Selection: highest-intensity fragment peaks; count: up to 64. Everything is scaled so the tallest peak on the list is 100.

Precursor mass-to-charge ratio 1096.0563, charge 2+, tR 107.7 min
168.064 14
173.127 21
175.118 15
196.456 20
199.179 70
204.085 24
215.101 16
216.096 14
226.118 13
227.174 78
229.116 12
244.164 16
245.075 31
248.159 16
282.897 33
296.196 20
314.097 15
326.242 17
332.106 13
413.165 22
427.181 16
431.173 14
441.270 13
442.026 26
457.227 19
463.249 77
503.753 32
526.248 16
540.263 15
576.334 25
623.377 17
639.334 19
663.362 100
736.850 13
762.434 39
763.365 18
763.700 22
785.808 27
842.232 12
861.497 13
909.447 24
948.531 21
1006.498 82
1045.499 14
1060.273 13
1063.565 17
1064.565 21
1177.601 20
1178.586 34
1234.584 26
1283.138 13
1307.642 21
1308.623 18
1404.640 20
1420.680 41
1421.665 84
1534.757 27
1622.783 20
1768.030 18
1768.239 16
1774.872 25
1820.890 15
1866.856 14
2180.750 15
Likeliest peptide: LIVDESINEDN[+0.9840]SVVSLSQTK (prob. 0.98)
Precursor error: +3.5 ppm
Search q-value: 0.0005
Source protein: Transitional endoplasmic reticulum ATPase (VCP, A0A671VWG5)
Protein's organism: Sparus aurata
Measured neutral mass: 2190.098 Da
Order not shown by the fragments: E5-S6, S17-Q18, T19-K20
Matched peaks: y_2 248.16 | y_4 463.25 | y_5 576.33 | y_6 663.36 | y_7 762.43 | y_8 861.50 | y_9 948.53 | y_10 1063.57 | y_11 1178.59 | y_12 1307.64 | y_13 1421.67 | y_14 1534.76 | b_2 227.17 | b_3 326.24 | b_4 441.27 | y_13-NH3 1404.64 | b_6-H2O 639.33 | a_2 199.18 | internal VD 215.10 | internal SQ 216.10 | internal DE 245.08 | internal DES-H2O 314.10 | internal DES 332.11 | internal VDES 431.17 | internal IVDE 457.23 | y_10 13C 1064.57

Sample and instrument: The sample comes from Sparus aurata. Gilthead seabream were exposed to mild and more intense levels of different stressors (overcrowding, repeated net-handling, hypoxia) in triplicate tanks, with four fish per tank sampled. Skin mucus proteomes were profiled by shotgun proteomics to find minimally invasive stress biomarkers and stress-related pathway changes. Conditions of this sample: material: skin mucus; treatment: hypoxia. Proteolytic enzyme: trypsin. Instrument used: Q Exactive.